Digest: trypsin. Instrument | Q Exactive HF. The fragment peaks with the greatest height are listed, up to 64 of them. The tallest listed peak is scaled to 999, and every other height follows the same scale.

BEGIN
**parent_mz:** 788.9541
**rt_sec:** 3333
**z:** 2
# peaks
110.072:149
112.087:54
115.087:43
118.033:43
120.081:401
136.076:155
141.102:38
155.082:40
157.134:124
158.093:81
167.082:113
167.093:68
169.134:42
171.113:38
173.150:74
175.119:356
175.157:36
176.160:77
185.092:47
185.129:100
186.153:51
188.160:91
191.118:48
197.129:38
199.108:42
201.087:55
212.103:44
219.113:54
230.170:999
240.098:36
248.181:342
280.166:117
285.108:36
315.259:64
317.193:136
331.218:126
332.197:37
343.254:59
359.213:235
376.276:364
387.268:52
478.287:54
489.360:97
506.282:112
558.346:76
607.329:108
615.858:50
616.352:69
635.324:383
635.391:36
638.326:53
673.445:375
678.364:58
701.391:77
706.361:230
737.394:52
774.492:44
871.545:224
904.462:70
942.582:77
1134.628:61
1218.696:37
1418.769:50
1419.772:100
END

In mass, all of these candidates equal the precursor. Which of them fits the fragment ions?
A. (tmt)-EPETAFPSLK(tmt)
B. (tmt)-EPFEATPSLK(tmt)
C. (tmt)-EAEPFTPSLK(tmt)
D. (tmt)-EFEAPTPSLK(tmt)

D; (tmt)-EFEAPTPSLK(tmt). b and y ions matched to peaks: 6 for A, 7 for B, 7 for C and 12 for D.

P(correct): 99%
Labelled peaks: 120.081 -> imm(F); 230.170 -> intact tag; 331.218 -> a1; 359.213 -> b1; 376.276 -> y1; 478.287 -> a2; 489.360 -> y2; 506.282 -> b2; 607.329 -> a3; 635.324 -> b3; 673.445 -> y4; 678.364 -> a4; 706.361 -> b4; 774.492 -> y5; 871.545 -> y6; 904.462 -> b6; 942.582 -> y7; 1218.696 -> y9